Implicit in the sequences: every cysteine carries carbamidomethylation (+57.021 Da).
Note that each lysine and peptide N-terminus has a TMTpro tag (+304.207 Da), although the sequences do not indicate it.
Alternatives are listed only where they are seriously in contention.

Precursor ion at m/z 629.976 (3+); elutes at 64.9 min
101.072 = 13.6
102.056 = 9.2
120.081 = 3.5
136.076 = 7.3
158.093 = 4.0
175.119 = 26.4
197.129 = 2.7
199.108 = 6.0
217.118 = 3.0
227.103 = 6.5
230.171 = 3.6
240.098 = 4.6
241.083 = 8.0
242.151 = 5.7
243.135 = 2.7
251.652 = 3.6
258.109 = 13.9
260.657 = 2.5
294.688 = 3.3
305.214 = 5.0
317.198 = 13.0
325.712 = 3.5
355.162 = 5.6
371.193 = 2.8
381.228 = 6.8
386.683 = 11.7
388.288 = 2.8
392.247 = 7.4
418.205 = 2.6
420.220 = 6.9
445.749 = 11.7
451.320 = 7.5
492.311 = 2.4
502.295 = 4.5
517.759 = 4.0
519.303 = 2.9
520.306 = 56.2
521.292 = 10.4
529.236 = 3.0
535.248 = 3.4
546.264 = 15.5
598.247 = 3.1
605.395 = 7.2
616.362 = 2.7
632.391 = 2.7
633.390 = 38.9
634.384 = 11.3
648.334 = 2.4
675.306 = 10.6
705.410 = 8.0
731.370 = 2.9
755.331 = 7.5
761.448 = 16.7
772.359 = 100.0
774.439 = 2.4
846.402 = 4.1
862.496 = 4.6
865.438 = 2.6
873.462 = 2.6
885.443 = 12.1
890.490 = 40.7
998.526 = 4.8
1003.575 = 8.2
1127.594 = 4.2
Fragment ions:
175.119,y1
634.384,b3
675.306,y12-H2O^2+
521.292,b2
705.410,b4
420.220,y4
305.214,whole tag
846.402,y8-CH4SO
158.093,y1-NH3
535.248,y5
731.370,y7-CH4SO
616.362,b3-H2O
865.438,b5
648.334,y6
Putative peptide: TDIACLDM[Oxidation]LDTGSR
Estimated confidence: 0.90
Alternative assignments: none found
Share of listed intensity explained: 16%
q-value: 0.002
Residues the ladder does not order: T1-D2, L6-M8, T11-S13
Another precursor seems to contribute: SQLQELIPEQQDR, 3+, precursor 630.01. Ions: y3 418.205, b2 520.306, y4 546.264, b3 633.390, b4 761.448, y6 772.359, y7 885.443, b5 890.490, y8 998.526, b6 1003.575

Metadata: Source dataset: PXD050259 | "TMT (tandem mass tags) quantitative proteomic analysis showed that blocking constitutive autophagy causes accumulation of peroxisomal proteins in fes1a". Sample source (organism): Arabidopsis thaliana. Conditions of this sample: material: seedlings; medium: MS solid medium. The digestion used trypsin. Recorded with HCD fragmentation (instrument: Q Exactive HF).